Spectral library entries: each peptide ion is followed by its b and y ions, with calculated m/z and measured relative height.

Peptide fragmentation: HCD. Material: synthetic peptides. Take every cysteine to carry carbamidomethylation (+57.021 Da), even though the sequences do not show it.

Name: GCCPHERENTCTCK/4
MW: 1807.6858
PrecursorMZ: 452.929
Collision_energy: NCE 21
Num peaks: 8
218.059 9 b2
408.191 2 y3
445.524 9 y10^3
477.875 14 y11^3
531.219 100 y12^3
584.562 14 y13^3
599.253 4 y9^2
667.782 3 y10^2

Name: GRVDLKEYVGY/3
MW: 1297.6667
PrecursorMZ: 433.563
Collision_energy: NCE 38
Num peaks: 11
182.081 100 y1
214.130 8 b2
239.103 32 y2
313.198 3 b3
335.206 1 b6^2
399.727 15 b7^2
428.225 88 b4
481.259 10 b8^2
541.309 32 b5
669.404 19 b6
798.447 9 b7

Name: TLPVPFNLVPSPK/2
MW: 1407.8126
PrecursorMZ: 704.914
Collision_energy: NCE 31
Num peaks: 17
147.113 2 y1
215.139 17 b2
244.166 7 y2
312.192 10 b3
331.198 2 y3
411.260 2 b4
428.250 31 y4
499.787 86 y9^2
527.319 7 y5
549.321 4 y10^2
597.848 8 y11^2
640.403 4 y6
754.446 12 y7
901.514 8 y8
998.567 100 y9
1097.635 4 y10
1194.688 26 y11

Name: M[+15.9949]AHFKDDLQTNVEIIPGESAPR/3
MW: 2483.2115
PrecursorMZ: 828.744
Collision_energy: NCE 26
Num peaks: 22
356.139 2 b3
357.182 14 y7^2
413.725 3 y8^2
430.241 4 y4
551.753 2 b9^2
602.277 2 b10^2
616.305 6 y6
659.298 11 b11^2
708.832 22 b12^2
713.358 100 y7
773.354 31 b13^2
826.442 31 y8
829.896 37 b14^2
886.438 9 b15^2
939.526 23 y9
974.440 4 b8
1068.568 37 y10
1102.499 7 b9
1167.637 9 y11
1203.546 4 b10
1281.680 3 y12
1382.727 3 y13

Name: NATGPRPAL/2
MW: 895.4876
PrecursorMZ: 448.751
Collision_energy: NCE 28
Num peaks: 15
132.102 7 y1
186.087 28 b2
277.176 5 y5^2
287.135 6 b3
300.192 5 y3
305.687 3 y6^2
356.211 6 y7^2
391.730 2 y8^2
456.293 1 y4
553.346 29 y5
597.310 3 b6
610.367 69 y6
711.415 100 y7
765.400 3 b8
782.452 6 y8

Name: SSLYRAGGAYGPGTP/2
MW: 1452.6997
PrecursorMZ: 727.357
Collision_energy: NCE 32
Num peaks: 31
116.071 72 y1
175.071 3 b2
217.118 17 y2
274.140 1 y3
288.155 4 b3
371.193 15 y4
428.214 7 y5
432.222 2 b9^2
451.219 1 b4
502.251 1 y11^2
513.754 2 b10^2
542.265 7 b11^2
583.783 1 y12^2
590.791 3 b12^2
591.277 3 y6
607.320 13 b5
619.302 4 b13^2
662.314 1 y7
669.826 7 b14^2
678.357 4 b6
735.378 5 b7
792.400 7 b8
863.437 32 b9
1003.496 3 y11
1026.500 54 b10
1083.522 100 b11
1166.559 2 y12
1180.575 1 b12
1237.596 13 b13
1279.643 1 y13
1338.644 20 b14

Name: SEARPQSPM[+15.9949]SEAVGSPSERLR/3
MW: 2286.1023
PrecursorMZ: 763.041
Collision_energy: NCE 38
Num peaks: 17
175.119 96 y1
217.082 99 b2
222.656 57 y3^2
288.119 39 b3
379.219 37 y6^2
422.735 31 y7^2
427.212 41 b8^2
444.220 86 b4
500.780 24 y9^2
536.299 71 y10^2
600.820 55 y11^2
669.331 41 b6
756.363 90 b7
757.432 54 y6
901.485 100 y8
922.452 35 y17^2
1000.461 29 b19^2

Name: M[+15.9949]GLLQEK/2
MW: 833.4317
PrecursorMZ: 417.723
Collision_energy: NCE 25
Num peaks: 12
147.113 18 y1
205.064 25 b2
259.153 3 y4^2
276.155 22 y2
315.695 5 y5^2
318.148 41 b3
404.214 27 y3
431.232 5 b4
517.298 100 y4
559.291 2 b5
630.382 28 y5
687.404 53 y6

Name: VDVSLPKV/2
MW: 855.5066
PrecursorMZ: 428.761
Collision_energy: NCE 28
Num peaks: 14
118.086 2 y1
215.103 49 b2
246.181 7 y2
314.171 5 b3
321.713 4 y6^2
343.234 100 y3
370.221 1 b7^2
401.203 2 b4
456.318 15 y4
514.287 1 b5
543.350 48 y5
642.419 52 y6
739.435 3 b7
757.445 62 y7